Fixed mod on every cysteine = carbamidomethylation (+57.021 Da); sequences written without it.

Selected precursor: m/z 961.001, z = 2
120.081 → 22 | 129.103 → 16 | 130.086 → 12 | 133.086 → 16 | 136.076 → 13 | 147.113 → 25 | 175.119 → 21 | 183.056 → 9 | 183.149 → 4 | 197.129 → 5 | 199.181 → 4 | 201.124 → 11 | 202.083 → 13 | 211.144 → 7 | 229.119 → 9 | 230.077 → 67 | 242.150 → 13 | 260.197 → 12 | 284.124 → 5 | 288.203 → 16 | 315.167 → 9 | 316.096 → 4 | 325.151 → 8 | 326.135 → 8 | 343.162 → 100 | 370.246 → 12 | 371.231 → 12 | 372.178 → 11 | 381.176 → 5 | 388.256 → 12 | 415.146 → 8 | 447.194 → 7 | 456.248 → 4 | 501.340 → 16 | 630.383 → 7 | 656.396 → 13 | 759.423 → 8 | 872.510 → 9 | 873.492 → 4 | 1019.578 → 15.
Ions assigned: 120.081 = immonium F, 129.103 = y1-H2O, 130.086 = y1-NH3, 147.113 = y1, 201.124 = internal-DL-CO, 202.083 = a2, 229.119 = internal-DL, 230.077 = b2, 242.150 = internal-IQ, 260.197 = y2, 315.167 = a3, 325.151 = b3-H2O, 326.135 = b3-NH3, 343.162 = b3, 370.246 = y3-H2O, 371.231 = y3-NH3, 372.178 = internal-LEE, 388.256 = y3, 447.194 = internal-IDSM, 456.248 = b4, 501.340 = y4, 630.383 = y5, 759.423 = y6, 872.510 = y7, 1019.578 = y8
Candidate peptides:
  NDLIDSMLFLEEIQIK 0.99
Modifications: none
Chemical formula: C86H141N19O28S
Calculated monoisotopic mass: 1919.9914 Da
Explained intensity: 76%
Bond coverage: 11 of 15
Organism: Spodoptera frugiperda

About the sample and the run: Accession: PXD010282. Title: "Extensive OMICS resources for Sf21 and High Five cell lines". The study covers Spodoptera frugiperda and Trichoplusia ni. Digested with trypsin. Fragments with a clear isotope pattern were recalculated as singly charged ions.